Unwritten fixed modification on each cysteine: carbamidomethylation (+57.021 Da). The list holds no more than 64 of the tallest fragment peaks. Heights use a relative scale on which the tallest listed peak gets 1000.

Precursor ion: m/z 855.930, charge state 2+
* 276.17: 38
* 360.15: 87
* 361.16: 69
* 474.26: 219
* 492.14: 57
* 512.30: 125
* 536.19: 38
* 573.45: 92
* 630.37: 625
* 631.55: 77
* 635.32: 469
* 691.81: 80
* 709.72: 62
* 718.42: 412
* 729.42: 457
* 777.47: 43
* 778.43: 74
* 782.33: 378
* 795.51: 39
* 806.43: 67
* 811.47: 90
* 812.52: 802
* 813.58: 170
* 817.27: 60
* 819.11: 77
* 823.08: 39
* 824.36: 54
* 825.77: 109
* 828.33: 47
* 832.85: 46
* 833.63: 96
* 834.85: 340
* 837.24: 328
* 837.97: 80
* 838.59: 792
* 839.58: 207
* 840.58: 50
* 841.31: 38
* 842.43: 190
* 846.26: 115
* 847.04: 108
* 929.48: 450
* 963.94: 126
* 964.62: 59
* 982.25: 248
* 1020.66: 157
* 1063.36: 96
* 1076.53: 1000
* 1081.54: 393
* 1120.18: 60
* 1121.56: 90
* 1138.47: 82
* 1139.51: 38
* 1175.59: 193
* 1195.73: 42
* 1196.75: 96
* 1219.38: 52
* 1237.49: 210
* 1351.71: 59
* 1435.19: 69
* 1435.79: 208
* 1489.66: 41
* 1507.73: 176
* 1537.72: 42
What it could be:
1) CDPYVFSIVGVNGVGK (high)
Chemical formula: C77H119N19O23S | Monoisotopic mass: 1709.8447 Da | Source protein: Signal recognition particle receptor subunit alpha homolog (SRP101, P32916) | Observed mass: 1709.845 Da
Interpreted peaks: y11 at 1076.53; y7 at 630.37; b5 at 635.32; y8 at 729.42; y10 at 929.48; y14++ at 718.42; b9 at 1081.54; b6 at 782.33; y5 at 474.26; b11 at 1237.49; y14 at 1435.79; y12 at 1175.59; y9 at 842.43; b14 at 1507.73; b9-H2O at 1063.36; y6 at 573.45; y4 at 360.15; b10 at 1138.47; y7 isotope at 631.55; b12 at 1351.71; b14-H2O at 1489.66; a7 at 841.31; b4 at 536.19; b10 isotope at 1139.51; b2 at 276.17

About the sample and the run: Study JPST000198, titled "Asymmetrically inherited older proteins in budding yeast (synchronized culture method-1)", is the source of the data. Sample species: Saccharomyces cerevisiae. The study looks for older proteins that are asymmetrically kept by budding yeast mother cells during division. Cells were synchronized in G1 with alpha-factor mating pheromone, then grown through one cycle while newly made proteins were labelled with a stable isotope amino acid. Mother and daughter cells were then separated and analysed in three datasets, each split into fractions. Conditions of this sample: material: daughter cells; treatment: alpha-factor synchronization; time: one cell cycle after G1 release; fraction: fraction 8. Protein cleavage by trypsin. Measurements were performed with LTQ Orbitrap as the instrument. Fragment m/z values are accurate only to about 0.5.